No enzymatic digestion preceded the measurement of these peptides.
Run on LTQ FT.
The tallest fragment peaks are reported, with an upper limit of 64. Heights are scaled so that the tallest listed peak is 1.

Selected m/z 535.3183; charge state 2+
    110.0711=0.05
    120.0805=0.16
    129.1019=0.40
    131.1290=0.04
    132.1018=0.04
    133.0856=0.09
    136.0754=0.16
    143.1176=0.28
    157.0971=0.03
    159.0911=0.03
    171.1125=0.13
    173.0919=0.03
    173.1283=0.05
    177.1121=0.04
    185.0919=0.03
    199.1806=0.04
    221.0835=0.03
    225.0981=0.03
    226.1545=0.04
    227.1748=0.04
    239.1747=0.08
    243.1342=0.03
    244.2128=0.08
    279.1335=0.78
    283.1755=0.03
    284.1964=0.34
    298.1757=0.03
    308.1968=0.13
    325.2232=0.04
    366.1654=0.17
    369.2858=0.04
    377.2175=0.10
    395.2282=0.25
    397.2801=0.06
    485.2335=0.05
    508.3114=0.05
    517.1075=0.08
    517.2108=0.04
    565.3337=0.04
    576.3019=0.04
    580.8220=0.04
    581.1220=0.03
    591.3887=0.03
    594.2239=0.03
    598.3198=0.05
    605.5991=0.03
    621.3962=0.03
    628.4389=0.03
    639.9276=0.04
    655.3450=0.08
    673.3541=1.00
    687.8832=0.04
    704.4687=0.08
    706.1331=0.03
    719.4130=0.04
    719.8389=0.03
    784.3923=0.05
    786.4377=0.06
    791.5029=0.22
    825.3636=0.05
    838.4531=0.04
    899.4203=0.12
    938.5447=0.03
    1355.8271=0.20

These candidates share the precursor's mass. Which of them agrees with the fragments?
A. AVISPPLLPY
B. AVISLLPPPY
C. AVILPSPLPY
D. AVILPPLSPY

Choice D (AVILPPLSPY).

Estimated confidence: 0.99
Interpreted peaks:
y6	673.3541
y2	279.1335
b3	284.1964
a2	143.1176
int PPLS	395.2282
b8	791.5029
y3	366.1654
imm. Y	136.0754
int LPP	308.1968
b2	171.1125
y6-H2O	655.3450
b7	704.4687
b4	397.2801
y7	786.4377
int IL-CO	199.1806
y5	576.3019
a4	369.2858
int IL	227.1748
int SP-CO	157.0971
b6	591.3887
int SP	185.0919
int PLS	298.1757
Probable second peptide in the scan: GLDWLSHEL/2 at m/z 535.27, with y1 132.1018, y4 485.2335, y5 598.3198, y6 784.3923, y7 899.4203